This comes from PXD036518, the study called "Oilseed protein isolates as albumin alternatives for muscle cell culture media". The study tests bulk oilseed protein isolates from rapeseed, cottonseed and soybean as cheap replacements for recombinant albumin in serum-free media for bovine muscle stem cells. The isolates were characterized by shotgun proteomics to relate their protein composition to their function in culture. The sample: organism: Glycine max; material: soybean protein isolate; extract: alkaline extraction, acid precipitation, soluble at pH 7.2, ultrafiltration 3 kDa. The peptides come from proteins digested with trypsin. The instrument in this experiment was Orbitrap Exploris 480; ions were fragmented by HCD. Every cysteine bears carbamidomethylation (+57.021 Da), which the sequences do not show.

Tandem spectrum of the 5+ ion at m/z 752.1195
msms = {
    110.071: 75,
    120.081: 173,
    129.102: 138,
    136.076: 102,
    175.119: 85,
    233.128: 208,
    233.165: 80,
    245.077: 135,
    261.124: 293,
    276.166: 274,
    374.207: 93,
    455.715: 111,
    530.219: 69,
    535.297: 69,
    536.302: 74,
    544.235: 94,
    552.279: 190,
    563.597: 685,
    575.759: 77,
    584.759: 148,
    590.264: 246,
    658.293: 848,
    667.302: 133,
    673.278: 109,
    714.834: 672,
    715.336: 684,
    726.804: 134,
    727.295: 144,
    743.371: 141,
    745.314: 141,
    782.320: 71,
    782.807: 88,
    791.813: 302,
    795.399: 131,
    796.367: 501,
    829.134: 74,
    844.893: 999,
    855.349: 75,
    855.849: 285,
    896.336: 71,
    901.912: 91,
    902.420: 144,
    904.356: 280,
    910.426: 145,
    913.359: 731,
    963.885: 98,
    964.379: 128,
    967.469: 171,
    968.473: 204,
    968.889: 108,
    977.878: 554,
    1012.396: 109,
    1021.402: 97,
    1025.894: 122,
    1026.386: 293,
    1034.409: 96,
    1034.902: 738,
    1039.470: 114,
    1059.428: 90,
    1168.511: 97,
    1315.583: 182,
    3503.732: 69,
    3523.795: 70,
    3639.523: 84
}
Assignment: EREEEQQ(+0.98)EQHEEQDENPYIFEEDKDFETR - weak, 55%; else EREEEQ(+0.98)QEQHEEQDENPYIFEEDKDFETR - weak, 40%
Localization is not certain.
Measured neutral mass: 3755.561 Da
Peak assignments (top candidate):
y_1: 175.119
y_2: 276.166
y_4: 552.279
y_5: 667.302
y_6: 795.399
y_7: 910.426
y_7^2+: 455.715
y_8: 1039.470
y_9: 1168.511
y_9^2+: 584.759
y_10: 1315.583
y_10^2+: 658.293
y_11^2+: 714.834
y_12^2+: 796.367
y_13^2+: 844.893
y_13^3+: 563.597
y_14^2+: 901.912
b_4: 544.235
b_5: 673.278
b_8: 1059.428
b_8^2+: 530.219
b_11^2+: 727.295
b_12^2+: 791.813
b_13^2+: 855.849
b_14^2+: 913.359
b_15^2+: 977.878
b_16^2+: 1034.902
y_9-H2O^2+: 575.759
b_12-H2O^2+: 782.807
b_14-H2O^2+: 904.356
b_16-H2O^2+: 1025.894
b_16-NH3^2+: 1026.386
internal PY-CO: 233.128
internal DE: 245.077
internal PY: 261.124
internal PYI: 374.207
Imm-H: 110.071
Imm-F: 120.081
Imm-Y: 136.076
y_11^2+ isotope: 715.336
y_14^2+ isotope: 902.420